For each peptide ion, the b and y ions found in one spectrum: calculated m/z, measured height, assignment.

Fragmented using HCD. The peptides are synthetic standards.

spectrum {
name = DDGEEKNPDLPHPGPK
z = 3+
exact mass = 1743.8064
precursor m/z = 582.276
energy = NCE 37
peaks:
147.113/0.11 = y_1+
231.061/0.19 = b_2+
244.166/0.20 = y_2+
268.153/0.03 = y_5++
288.083/0.08 = b_3+
301.187/0.11 = y_3+
316.679/0.14 = y_6++
398.240/1.00 = y_4+
417.125/0.05 = b_4+
479.261/0.07 = y_9++
535.299/0.09 = y_5+
546.168/0.04 = b_5+
632.352/0.45 = y_6+
674.294/0.05 = b_12++
745.436/0.14 = y_7+
788.306/0.18 = b_7+
860.462/0.05 = y_8+
957.515/0.23 = y_9+
1000.385/0.08 = b_9+
1071.558/0.09 = y_10+
}

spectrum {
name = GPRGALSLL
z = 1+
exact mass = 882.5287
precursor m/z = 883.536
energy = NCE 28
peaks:
311.183/1.00 = b_3+
552.325/0.20 = b_6+
729.462/0.67 = y_7+
752.441/0.82 = b_8+
}

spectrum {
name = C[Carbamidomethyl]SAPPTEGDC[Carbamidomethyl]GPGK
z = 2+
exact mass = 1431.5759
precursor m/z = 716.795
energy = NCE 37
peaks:
147.113/0.07 = y_1+
248.070/0.27 = b_2+
301.187/0.24 = y_3+
319.107/0.52 = b_3+
358.208/0.24 = y_4+
509.219/0.44 = y_10++
518.239/0.42 = y_5+
557.745/1.00 = y_11++
633.266/0.07 = y_6+
690.288/0.38 = y_7+
819.330/0.20 = y_8+
920.378/0.34 = y_9+
1017.431/0.91 = y_10+
1114.483/0.80 = y_11+
1185.521/0.04 = y_12+
}

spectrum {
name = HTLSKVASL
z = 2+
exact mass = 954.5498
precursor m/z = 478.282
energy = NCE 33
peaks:
110.071/1.00 = immonium H
132.102/0.13 = y_1+
219.134/0.34 = y_2+
239.114/0.40 = b_2+
284.166/0.01 = b_5++
290.171/0.07 = y_3+
302.687/0.01 = y_6++
333.700/0.04 = b_6++
352.198/0.05 = b_3+
369.219/0.10 = b_7++
389.239/0.01 = y_4+
412.735/0.16 = b_8++
439.230/0.06 = b_4+
517.334/0.04 = y_5+
567.325/0.11 = b_5+
604.366/0.08 = y_6+
666.393/0.04 = b_6+
717.451/0.09 = y_7+
737.430/0.05 = b_7+
818.498/0.07 = y_8+
824.462/0.02 = b_8+
}

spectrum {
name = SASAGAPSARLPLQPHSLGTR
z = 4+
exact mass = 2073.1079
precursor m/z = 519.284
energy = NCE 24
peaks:
159.076/0.34 = b_2+
246.108/0.10 = b_3+
317.146/0.06 = b_4+
384.212/0.11 = y_7++
448.241/0.02 = y_8++
543.978/0.62 = y_15+++
567.657/0.15 = y_16+++
586.664/1.00 = y_17+++
610.343/0.68 = y_18+++
639.354/0.80 = y_19+++
670.363/0.03 = y_6+
767.416/0.11 = y_7+
815.463/0.41 = y_15++
879.492/0.06 = y_17++
}

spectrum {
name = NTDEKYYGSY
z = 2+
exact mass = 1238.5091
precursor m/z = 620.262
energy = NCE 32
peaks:
182.081/1.00 = y_1+
216.098/0.28 = b_2+
269.113/0.37 = y_2+
326.135/0.06 = y_3+
331.125/0.04 = b_3+
460.167/0.09 = b_4+
489.198/0.06 = y_4+
588.262/0.03 = b_5+
652.261/0.05 = y_5+
751.326/0.08 = b_6+
780.356/0.12 = y_6+
909.399/0.11 = y_7+
914.389/0.04 = b_7+
971.411/0.04 = b_8+
1024.426/0.17 = y_8+
1058.443/0.02 = b_9+
1125.474/0.01 = y_9+
}

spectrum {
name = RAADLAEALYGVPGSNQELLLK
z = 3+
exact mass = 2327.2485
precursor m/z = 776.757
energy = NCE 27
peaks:
147.113/0.03 = y_1+
260.197/0.03 = y_2+
299.669/0.01 = b_6++
364.190/0.04 = b_7++
373.281/0.02 = y_3+
399.709/0.17 = b_8++
414.210/0.02 = b_4+
456.251/0.14 = b_9++
486.365/0.01 = y_4+
527.294/0.01 = b_5+
537.783/0.10 = b_10++
549.811/0.61 = y_10++
566.293/0.12 = b_11++
598.331/0.02 = b_6+
599.346/0.03 = y_11++
615.408/0.01 = y_5+
615.828/0.01 = b_12++
727.373/0.10 = b_7+
743.466/0.01 = y_6+
798.410/0.28 = b_8+
857.509/0.02 = y_7+
911.495/0.34 = b_9+
944.541/0.02 = y_8+
958.030/0.01 = y_18++
1001.563/0.06 = y_9+
1074.558/0.05 = b_10+
1098.615/1.00 = y_10+
1131.579/0.39 = b_11+
1197.684/0.02 = y_11+
1230.648/0.24 = b_12+
1254.705/0.08 = y_12+
1417.769/0.02 = y_13+
}

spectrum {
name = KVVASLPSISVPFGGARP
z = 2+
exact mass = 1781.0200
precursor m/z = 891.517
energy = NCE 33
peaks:
116.071/0.02 = y_1+
228.171/0.04 = b_2+
327.239/0.05 = b_3+
398.276/0.05 = b_4+
485.308/0.05 = b_5+
592.825/0.02 = y_12++
598.392/0.15 = b_6+
701.373/0.16 = y_7+
800.441/0.02 = y_8+
887.473/0.11 = y_9+
1000.557/0.04 = y_10+
1087.589/0.08 = y_11+
1184.642/1.00 = y_12+
1297.726/0.07 = y_13+
1384.758/0.08 = y_14+
1455.795/0.06 = y_15+
1554.864/0.03 = y_16+
}

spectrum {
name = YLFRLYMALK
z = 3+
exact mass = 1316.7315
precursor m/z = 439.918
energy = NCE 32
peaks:
147.113/1.00 = y_1+
260.197/0.32 = y_2+
277.155/0.07 = b_2+
331.234/0.09 = y_3+
462.274/0.06 = y_4+
521.299/0.88 = y_8++
577.841/0.57 = y_9++
580.324/0.19 = b_4+
693.408/0.08 = b_5+
738.422/0.05 = y_6+
}